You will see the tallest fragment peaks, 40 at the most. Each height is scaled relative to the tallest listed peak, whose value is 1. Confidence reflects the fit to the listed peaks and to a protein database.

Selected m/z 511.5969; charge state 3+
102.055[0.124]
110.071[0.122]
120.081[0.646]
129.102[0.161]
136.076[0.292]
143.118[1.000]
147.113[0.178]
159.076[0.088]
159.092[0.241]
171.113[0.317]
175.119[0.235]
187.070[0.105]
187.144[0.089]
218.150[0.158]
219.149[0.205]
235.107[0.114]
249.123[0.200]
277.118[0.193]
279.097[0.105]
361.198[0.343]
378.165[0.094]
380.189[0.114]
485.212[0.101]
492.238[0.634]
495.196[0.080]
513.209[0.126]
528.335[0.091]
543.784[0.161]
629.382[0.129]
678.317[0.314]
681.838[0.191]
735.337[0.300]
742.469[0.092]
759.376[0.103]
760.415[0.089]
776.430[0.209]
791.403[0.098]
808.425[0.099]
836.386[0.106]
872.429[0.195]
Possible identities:
1. AVFETLGM[Oxidation]HDVVAK: probable, 90%
PTMs: oxidation on M8 | Chemical formula: C68H109N17O21S | Share of listed intensity explained: 42% | Backbone bonds with an ion: 5 of 13
Annotated peaks: 102.055 immonium E, 110.071 immonium H, 120.081 immonium F, 129.102 y1-18, 143.118 a2, 147.113 y1, 171.113 b2, 218.150 y2, 378.165 int. FET, 543.784 y10^2, 681.838 y12^2, 808.425 y8-64, 872.429 y8
Apparently also in the isolation window: EGTGWMWR, charge 2, m/z 511.73; its peaks: 175.119 y1, 187.070 b2, 361.198 y2, 492.238 y3, 678.317 y4, 735.337 y5, 836.386 y6

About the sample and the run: Cleaved with trypsin. Instrument: Orbitrap Exploris 480, HCD.